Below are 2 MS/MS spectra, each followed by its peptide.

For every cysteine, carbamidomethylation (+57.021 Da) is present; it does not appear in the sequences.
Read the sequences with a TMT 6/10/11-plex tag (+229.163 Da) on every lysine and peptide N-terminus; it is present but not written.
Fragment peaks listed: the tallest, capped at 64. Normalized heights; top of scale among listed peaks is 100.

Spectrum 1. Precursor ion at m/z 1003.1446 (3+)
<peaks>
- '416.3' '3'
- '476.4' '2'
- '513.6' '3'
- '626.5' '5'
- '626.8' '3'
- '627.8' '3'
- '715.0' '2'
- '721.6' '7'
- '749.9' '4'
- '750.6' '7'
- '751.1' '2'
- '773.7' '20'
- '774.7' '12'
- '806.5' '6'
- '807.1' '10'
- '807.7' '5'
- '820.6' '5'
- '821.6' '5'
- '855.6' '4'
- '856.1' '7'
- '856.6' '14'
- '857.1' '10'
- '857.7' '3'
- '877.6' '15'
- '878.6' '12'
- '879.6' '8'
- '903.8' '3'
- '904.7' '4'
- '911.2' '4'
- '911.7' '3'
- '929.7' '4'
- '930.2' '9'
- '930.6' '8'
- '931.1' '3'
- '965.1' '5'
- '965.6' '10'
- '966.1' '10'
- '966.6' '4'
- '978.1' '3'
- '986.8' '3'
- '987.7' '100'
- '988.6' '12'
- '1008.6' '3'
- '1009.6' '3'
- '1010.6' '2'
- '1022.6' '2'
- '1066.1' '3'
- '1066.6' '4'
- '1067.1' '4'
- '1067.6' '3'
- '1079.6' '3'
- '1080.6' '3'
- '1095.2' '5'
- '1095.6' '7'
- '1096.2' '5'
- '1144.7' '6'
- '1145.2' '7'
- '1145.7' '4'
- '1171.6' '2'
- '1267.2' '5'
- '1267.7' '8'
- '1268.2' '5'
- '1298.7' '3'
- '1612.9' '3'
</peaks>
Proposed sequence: DVVDYSEENFAIVFAAMGVNMETAR (90%)
Elemental formula: C129[13C]4H204N31[15N]O43S2 | Measured neutral mass: 3006.412 Da | Order taken from the database: D1-Y5, S6-I12, V13-F14, N20-M21, E22-R25
Marked peaks:
- y4+, 476.4
- y6+, 721.6
- y7+, 820.6
- y8+, 877.6
- y9+, 1008.6
- y10+, 1079.6
- b5+, 821.6
- b12++, 806.5
- b14++, 929.7
- b15++, 965.1

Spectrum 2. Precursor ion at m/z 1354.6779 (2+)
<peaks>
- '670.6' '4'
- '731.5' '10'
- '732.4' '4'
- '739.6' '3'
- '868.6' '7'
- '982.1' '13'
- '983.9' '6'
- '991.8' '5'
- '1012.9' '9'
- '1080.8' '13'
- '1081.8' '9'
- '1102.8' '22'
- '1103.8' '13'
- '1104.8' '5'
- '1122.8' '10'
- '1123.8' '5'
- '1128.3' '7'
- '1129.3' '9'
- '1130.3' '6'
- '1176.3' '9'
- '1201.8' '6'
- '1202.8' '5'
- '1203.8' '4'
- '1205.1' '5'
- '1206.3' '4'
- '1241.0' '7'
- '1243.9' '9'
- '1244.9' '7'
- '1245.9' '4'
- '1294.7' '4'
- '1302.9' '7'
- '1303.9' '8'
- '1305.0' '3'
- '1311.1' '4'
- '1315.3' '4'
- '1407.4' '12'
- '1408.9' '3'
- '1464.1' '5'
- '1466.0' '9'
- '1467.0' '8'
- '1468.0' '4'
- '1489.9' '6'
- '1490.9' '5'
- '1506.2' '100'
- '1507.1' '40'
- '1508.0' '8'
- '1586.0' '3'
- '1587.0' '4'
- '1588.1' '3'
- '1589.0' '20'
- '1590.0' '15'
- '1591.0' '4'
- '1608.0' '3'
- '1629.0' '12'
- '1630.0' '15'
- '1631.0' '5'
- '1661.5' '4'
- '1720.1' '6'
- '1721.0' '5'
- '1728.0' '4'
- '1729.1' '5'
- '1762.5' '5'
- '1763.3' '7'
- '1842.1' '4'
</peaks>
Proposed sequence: HGWEELVYYTVPLIQEMESR (90%)
Elemental formula: C121[13C]4H187N28[15N]O36S | Measured neutral mass: 2707.341 Da | Order taken from the database: H1-E4, P12-R20
Marked peaks:
- y9+, 1102.8
- y10+, 1201.8
- y11+, 1302.9
- y12+, 1466.0
- y13+, 1629.0
- y14+, 1728.0
- b4+, 739.6
- b5+, 868.6
- b7+, 1080.8
- b8+, 1243.9
- b10-H2O+, 1489.9
- b11-H2O+, 1589.0
- b7+ M+1, 1081.8
- y9+ M+1, 1103.8
- y10+ M+1, 1202.8
- b8+ M+1, 1244.9
- y12+ M+1, 1467.0
- b11-H2O+ M+1, 1590.0
- y13+ M+1, 1630.0
- y14+ M+1, 1729.1

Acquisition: Cortex lysed in SDS, S-trap tryptic digestion, N-glycopeptide enrichment by HILIC and multi-lectin (ConA, WGA, RCA120), PNGase F deglycosylation, TMT 10-plex labelling, high-pH fractionation into 15 fractions, Orbitrap Fusion Lumos LC-MS/MS. Experimental condition: organism: Mus musculus; material: cerebral cortex; time: adult; extract: N-glycopeptides (HILIC and multi-lectin enrichment, PNGase F deglycosylated); fraction: 11. Digestion enzyme: trypsin. Fragment spectra were generated by CID and measured on Orbitrap Fusion Lumos. The fragment scans are low resolution (about ±0.5 m/z).